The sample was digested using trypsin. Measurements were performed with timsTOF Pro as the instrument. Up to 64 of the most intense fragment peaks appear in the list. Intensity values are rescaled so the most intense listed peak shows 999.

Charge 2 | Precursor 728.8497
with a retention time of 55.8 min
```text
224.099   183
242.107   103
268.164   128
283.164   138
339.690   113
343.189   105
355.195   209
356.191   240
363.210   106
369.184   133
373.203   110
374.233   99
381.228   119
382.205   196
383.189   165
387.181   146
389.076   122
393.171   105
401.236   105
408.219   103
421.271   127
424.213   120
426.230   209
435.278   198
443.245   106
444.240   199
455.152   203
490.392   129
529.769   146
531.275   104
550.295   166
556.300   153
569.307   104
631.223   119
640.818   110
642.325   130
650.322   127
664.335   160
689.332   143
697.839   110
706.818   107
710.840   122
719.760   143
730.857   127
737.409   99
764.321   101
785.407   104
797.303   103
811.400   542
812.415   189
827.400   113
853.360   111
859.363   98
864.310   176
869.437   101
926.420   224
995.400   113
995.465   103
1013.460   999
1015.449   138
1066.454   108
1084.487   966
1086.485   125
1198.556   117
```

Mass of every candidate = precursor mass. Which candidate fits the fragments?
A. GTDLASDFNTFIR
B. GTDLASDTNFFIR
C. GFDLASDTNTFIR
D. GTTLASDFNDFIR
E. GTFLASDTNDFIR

D.

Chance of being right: 99%
Assigned peaks: y4 (550.295), y5 +N (664.335), y6 +F (811.400), y7 +D (926.420), y8 +S (1013.460), y9 +A (1084.487), b4 (373.203), b5 +A (444.240), b6 +S (531.275), y8-H2O (995.465), y11-H2O++ (640.818), b3-H2O (242.107), b4-H2O (355.195), b5-H2O (426.230), internal LASD (387.181)